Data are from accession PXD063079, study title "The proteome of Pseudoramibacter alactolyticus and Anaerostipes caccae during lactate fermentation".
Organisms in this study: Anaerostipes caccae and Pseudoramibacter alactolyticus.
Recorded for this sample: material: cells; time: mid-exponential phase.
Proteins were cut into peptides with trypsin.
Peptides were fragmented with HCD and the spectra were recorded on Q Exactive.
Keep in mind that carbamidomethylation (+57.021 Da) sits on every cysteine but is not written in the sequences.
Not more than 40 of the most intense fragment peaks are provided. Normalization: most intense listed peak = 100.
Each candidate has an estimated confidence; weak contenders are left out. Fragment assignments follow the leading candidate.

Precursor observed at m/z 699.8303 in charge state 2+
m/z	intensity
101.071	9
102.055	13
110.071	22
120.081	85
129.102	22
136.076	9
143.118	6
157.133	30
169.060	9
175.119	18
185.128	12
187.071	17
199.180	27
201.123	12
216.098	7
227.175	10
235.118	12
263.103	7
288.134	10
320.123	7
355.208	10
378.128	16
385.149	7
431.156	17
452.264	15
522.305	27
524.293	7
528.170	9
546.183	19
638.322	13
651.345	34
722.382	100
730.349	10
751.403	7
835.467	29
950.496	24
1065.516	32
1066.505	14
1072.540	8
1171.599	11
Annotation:
- a1, 102.06
- imm F, 120.08
- int(IA-CO), 157.13
- b2-H2O, 169.06
- y1, 175.12
- int(IA), 185.13
- b2, 187.07
- int(FD), 263.10
- int(GFD), 320.12
- int(FDD), 378.13
- b4-H2O, 431.16
- y4, 522.31
- b5-H2O, 546.18
- y5, 651.35
- y6, 722.38
- y7, 835.47
- y8, 950.50
- y9, 1065.52
ID: EGFDDIAESFIR (0.99)
Modifications: none; Mass error: -0.2 ppm; Matched intensity: 66%; Backbone bonds with an ion: 8 of 11; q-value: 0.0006; Species: Pseudoramibacter alactolyticus; Observed mass: 1397.646 Da